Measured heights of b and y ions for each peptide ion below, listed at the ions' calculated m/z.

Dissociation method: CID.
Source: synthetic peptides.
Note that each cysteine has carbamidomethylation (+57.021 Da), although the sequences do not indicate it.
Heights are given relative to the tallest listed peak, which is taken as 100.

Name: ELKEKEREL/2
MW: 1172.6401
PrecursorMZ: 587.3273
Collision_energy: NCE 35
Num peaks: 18
243.134 6 b2
261.145 1 y2
371.229 4 b3
402.217 3 y6++
417.246 26 y3
457.259 17 b7++
466.264 100 y7++
500.271 15 b4
521.780 76 b8++
522.806 81 y8++
546.288 32 y4
628.366 4 b5
674.383 56 y5
757.409 5 b6
803.426 64 y6
913.510 4 b7
931.521 10 y7
1044.605 1 y8

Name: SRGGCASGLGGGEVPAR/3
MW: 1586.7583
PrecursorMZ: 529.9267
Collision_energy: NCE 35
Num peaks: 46
172.108 1 y3++
175.119 2 y1
221.642 1 y4++
244.140 2 b2
246.156 2 y2
286.164 3 y5++
295.129 1 b6++
301.162 3 b3
314.674 4 y6++
343.185 88 y7++
343.209 88 y3
358.183 4 b4
367.156 7 b8++
371.696 33 y8++
423.698 100 b9++
428.238 12 y9++
442.277 55 y4
452.209 81 b10++
456.749 6 y10++
480.719 34 b11++
500.265 18 y11++
509.230 25 b12++
518.214 13 b5
535.783 1 y12++
571.320 18 y5
573.751 57 b13++
589.251 3 b6
623.286 57 b14++
628.341 37 y6
644.309 1 y14++
671.812 3 b15++
672.820 3 y15++
676.283 7 b7
685.363 68 y7
707.331 4 b16++
733.305 12 b8
742.384 94 y8
846.389 24 b9
855.468 1 y9
903.410 7 b10
912.490 3 y10
960.432 1 b11
999.522 1 y11
1017.453 1 b12
1146.496 1 b13
1245.564 1 b14

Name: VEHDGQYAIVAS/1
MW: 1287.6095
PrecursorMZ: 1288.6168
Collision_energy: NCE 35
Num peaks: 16
366.177 1 b3
389.239 1 y4
481.204 1 b4
538.226 1 b5
623.340 1 y6
666.284 6 b6
751.398 1 y7
808.420 1 y8
829.348 16 b7
900.385 32 b8
923.447 1 y9
1013.469 87 b9
1060.506 9 y10
1112.537 100 b10
1183.574 80 b11
1189.548 1 y11

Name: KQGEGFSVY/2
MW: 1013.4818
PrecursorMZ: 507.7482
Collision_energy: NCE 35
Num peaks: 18
182.081 37 y1
222.116 1 b4++
257.161 1 b2
281.150 6 y2
314.182 1 b3
367.677 1 b7++
368.182 6 y3
417.211 14 b8++
443.225 4 b4
500.246 1 b5
515.250 1 y4
572.271 2 y5
647.315 14 b6
701.314 1 y6
734.347 11 b7
758.336 4 y7
833.415 100 b8
886.394 1 y8

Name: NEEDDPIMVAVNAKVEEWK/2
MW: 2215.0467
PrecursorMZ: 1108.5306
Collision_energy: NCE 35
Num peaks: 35
333.192 12 y2
373.135 8 b3
462.235 8 y3
488.162 6 b4
587.317 4 y10++
591.277 19 y4
603.189 29 b5
690.346 21 y5
700.242 5 b6
702.371 15 y12++
813.326 23 b7
813.396 23 b15++
818.441 20 y6
864.953 17 y15++
877.917 2 b16++
889.478 19 y7
944.367 20 b8
986.988 20 y17++
1003.521 61 y8
1035.478 9 b18++
1043.435 47 b9
1102.589 7 y9
1114.472 4 b10
1173.626 100 y10
1213.541 9 b11
1272.695 37 y11
1327.583 3 b12
1398.621 10 b13
1403.735 30 y12
1516.819 3 y13
1526.716 2 b14
1613.872 30 y14
1728.899 2 y15
1754.827 6 b16
1883.869 3 b17

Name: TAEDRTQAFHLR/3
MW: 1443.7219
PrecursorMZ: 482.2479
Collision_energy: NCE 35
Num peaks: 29
173.092 5 b2
175.119 1 y1
213.135 1 y3++
286.669 1 y4++
287.135 1 b5++
288.203 1 y2
302.135 1 b3
322.187 1 y5++
386.217 1 y6++
401.688 1 b7++
417.162 1 b4
425.262 7 y3
437.207 2 b8++
510.741 1 b9++
514.791 5 y8++
572.305 14 y9++
572.330 14 y4
573.263 1 b5
579.270 2 b10++
635.812 1 b11++
636.826 100 y10++
643.367 4 y5
672.344 17 y11++
674.310 1 b6
771.426 1 y6
802.369 1 b7
872.474 1 y7
873.406 2 b8
1020.474 1 b9

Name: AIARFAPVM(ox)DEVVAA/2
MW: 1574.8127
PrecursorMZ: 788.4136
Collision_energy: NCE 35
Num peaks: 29
256.166 1 b3
260.160 1 y3
359.229 1 y4
412.267 1 b4
487.268 1 b9++
488.271 1 y5
544.781 1 b10++
559.335 1 b5
603.298 1 y6
609.303 8 b11++
630.372 26 b6
658.837 49 b12++
696.353 2 y13++
708.371 100 b13++
727.425 1 b7
743.890 84 b14++
750.334 2 y7
826.493 2 b8
849.402 1 y8
946.455 17 y9
973.529 3 b9
1017.492 1 y10
1088.556 1 b10
1164.561 1 y11
1217.598 3 b11
1316.667 11 b12
1320.662 1 y12
1391.699 1 y13
1415.735 1 b13

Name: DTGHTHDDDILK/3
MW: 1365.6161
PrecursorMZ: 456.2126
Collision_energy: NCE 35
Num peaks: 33
147.113 4 y1
187.144 1 y3++
206.085 1 b4++
217.082 10 b2
244.658 1 y4++
260.197 2 y2
274.103 1 b3
302.171 3 y5++
325.138 6 b6++
359.685 1 y6++
373.281 13 y3
382.652 6 b7++
411.162 4 b4
428.214 2 y7++
440.165 6 b8++
478.738 11 y8++
488.308 8 y4
497.678 23 b9++
512.210 1 b5
547.267 7 y9++
554.221 10 b10++
575.778 100 y10++
603.335 5 y5
610.763 8 b11++
626.302 3 y11++
649.269 1 b6
718.362 12 y6
764.296 1 b7
855.421 2 y7
879.323 1 b8
956.468 3 y8
994.350 2 b9
1107.434 2 b10

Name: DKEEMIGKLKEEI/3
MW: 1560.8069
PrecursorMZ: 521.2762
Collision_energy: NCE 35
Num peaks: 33
187.090 3 b3++
244.129 8 b2
261.145 3 y2
316.187 4 y5++
317.131 3 b5++
373.172 12 b3
380.234 4 y6++
390.187 13 y3
402.184 3 b7++
408.745 17 y7++
465.287 27 y8++
466.231 4 b8++
502.214 31 b4
518.282 1 y4
530.807 22 y9++
586.821 16 b10++
595.328 42 y10++
631.366 35 y5
633.255 38 b5
651.342 45 b11++
659.850 100 y11++
715.863 60 b12++
723.897 12 y12++
746.339 16 b6
759.461 9 y6
803.360 5 b7
816.483 28 y7
929.567 11 y8
931.455 4 b8
1044.539 3 b9
1060.607 2 y9
1172.634 1 b10
1301.677 1 b11

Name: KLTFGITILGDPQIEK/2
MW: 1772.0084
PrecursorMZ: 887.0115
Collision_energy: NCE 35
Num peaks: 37
276.155 1 y2
343.234 1 b3
389.239 4 y3
450.245 1 y8++
490.302 2 b4
494.315 1 b9++
517.298 1 y4
522.826 1 b10++
547.324 2 b5
557.311 1 y10++
580.340 1 b11++
614.351 100 y5
642.364 3 y12++
660.408 12 b6
692.895 1 b13++
729.378 6 y6
749.437 1 b14++
761.456 5 b7
766.422 1 y14++
786.399 26 y7
813.959 1 b15++
874.540 14 b8
899.483 17 y8
987.624 22 b9
1012.567 9 y9
1044.645 5 b10
1113.615 25 y10
1159.672 82 b11
1226.699 4 y11
1256.725 1 b12
1283.721 9 y12
1384.783 3 b13
1430.789 4 y13
1497.868 5 b14
1531.837 5 y14
1626.910 3 b15
1644.921 2 y15

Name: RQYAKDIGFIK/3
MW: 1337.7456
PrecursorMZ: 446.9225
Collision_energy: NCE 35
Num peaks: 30
143.087 1 b2++
147.113 19 y1
204.136 1 y3++
260.137 12 b4++
260.197 12 y2
285.167 14 b2
289.189 1 y5++
324.185 1 b5++
346.703 4 y6++
381.698 78 b6++
407.265 7 y3
410.750 15 y7++
438.240 45 b7++
448.230 1 b3
464.287 52 y4
519.267 100 b4
527.800 4 y9++
540.285 18 b9++
577.371 50 y5
596.827 37 b10++
647.362 30 b5
692.398 97 y6
762.389 15 b6
820.493 9 y7
875.473 5 b7
891.530 1 y8
932.495 1 b8
1054.593 1 y9
1079.563 2 b9
1182.652 1 y10

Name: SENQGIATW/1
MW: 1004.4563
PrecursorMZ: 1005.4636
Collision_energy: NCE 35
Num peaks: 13
306.145 1 y2
331.125 3 b3
377.182 1 y3
459.183 4 b4
490.266 3 y4
516.205 7 b5
547.287 8 y5
629.289 49 b6
675.346 13 y6
700.326 42 b7
789.389 28 y7
801.374 100 b8
918.432 1 y8